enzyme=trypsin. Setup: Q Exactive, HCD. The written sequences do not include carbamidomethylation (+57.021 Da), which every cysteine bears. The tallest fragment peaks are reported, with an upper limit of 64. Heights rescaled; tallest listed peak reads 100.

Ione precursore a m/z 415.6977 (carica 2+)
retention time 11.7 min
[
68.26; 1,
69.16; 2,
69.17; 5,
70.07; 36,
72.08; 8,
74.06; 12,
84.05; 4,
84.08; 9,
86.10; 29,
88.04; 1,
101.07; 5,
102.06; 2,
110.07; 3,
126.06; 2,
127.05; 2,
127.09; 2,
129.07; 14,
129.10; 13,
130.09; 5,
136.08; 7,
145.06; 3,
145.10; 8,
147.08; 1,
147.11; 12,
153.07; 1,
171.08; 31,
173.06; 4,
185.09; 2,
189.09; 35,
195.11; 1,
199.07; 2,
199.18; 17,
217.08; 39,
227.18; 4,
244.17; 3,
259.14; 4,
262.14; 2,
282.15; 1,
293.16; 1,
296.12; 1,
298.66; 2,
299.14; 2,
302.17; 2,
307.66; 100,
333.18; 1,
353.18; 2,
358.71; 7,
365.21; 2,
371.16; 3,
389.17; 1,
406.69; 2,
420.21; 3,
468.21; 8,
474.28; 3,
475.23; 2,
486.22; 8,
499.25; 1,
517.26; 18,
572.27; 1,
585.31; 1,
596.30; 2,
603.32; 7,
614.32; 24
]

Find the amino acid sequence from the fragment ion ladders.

Neutral mass 829.381 Da (precursor m/z 415.6977, 2+).

y ions read from the C-terminal end; the starting point is water plus a proton (19.018):
y1 147.11: +128.09 = K
y2 262.14: +115.03 = D
y3 333.18: +71.04 = A
y4 420.21: +87.03 = S
y5 517.26: +97.05 = P
y6 614.32: +97.06 = P
Remaining mass between the last y ion and MH+: 216.07 = a gap consistent with D + T, or E + S

That gives <gap 216.07>PPSADK; these steps do not settle the rest.

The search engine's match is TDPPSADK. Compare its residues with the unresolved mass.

Gap 216.07 -> TD (216.075)
Total: 829.382 Da calculated, 829.381 Da from the precursor.

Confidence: 99%
Matched peaks:
y6++: 307.66
b2+: 217.08
imm. P: 70.07
a2+: 189.09
y6+: 614.32
y5+: 517.26
y1-H2O+: 129.10
y1+: 147.11
a1+: 74.06
imm. K-NH3: 84.08
int(PPSAD): 468.21
y1-NH3+: 130.09
y5++: 259.14
y4+: 420.21
int(PSAD): 371.16
y6-H2O+: 596.30
int(PS): 185.09
b2-H2O+: 199.07
y2+: 262.14
y6-H2O++: 298.66
int(PPSA): 353.18
precursor-H2O++: 406.69
int(PP): 195.11
y5-H2O+: 499.25
y3+: 333.18
imm. D: 88.04
int(PPS): 282.15
b3-H2O+: 296.12